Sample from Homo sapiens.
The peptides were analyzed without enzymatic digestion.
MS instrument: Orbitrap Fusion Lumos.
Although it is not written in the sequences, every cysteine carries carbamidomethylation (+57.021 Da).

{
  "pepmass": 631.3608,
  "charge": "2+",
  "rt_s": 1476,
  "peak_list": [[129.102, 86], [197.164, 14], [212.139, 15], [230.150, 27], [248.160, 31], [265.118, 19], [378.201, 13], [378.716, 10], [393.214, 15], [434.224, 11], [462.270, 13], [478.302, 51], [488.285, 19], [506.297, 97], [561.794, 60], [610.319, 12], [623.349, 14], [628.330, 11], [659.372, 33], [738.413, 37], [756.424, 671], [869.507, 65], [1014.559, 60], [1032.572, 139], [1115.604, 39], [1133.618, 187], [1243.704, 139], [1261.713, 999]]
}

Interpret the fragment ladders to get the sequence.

Precursor (2+) at m/z 631.3608: neutral mass 1260.707 Da.

y fragments, read from the C-terminus, starting with one water and one proton (19.018):
y2 248.160: +229.142 = tentatively K + T, order unknown
y ion 434.224: +186.064 = tentatively W, or A + D, or E + G, order unknown
y ion 659.372: +225.148 = tentatively K + P, order unknown
y ion 756.424: +97.052 = P
y ion 869.507: +113.083 = L/I
y ion 1032.572: +163.065 = Y
y ion 1133.618: +101.046 = T
Delta mass, final y ion to intact peptide (MH+): 128.10 = K

The b series goes from the N-terminus, and its starting value is a proton (1.007):
b2 230.150: +229.143 = tentatively K + T, order unknown
b3 393.214: +163.064 = Y
b4 506.297: +113.083 = L/I
b ion 1014.559: +508.262 = a gap, not read here
b ion 1115.604: +101.045 = T
Interval from the last b ion to the full peptide (MH+ less H2O): 128.10 = K

Combined: KTYLP<225.148><186.064>TK. These steps give only the mass of each gap. Each L may be isoleucine.

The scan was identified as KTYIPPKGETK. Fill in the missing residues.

- PK: calculated 225.148, observed 225.148
- GE: calculated 186.064, observed 186.064
Whole peptide: calculated 1260.708 Da, measured 1260.707.

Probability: 0.99
Peak assignments:
y1-H2O: 129.10
b2-H2O: 212.14
b2: 230.15
y2: 248.16
int(TY): 265.12
int(TYI): 378.20
y7++: 378.72
b3: 393.21
y4: 434.22
a4: 478.30
b4-H2O: 488.29
b4: 506.30
int(PPKGET): 610.32
y6: 659.37
y7-H2O: 738.41
y7: 756.42
y8: 869.51
b9: 1014.56
y9: 1032.57
b10: 1115.60
y10: 1133.62
precursor: 1261.71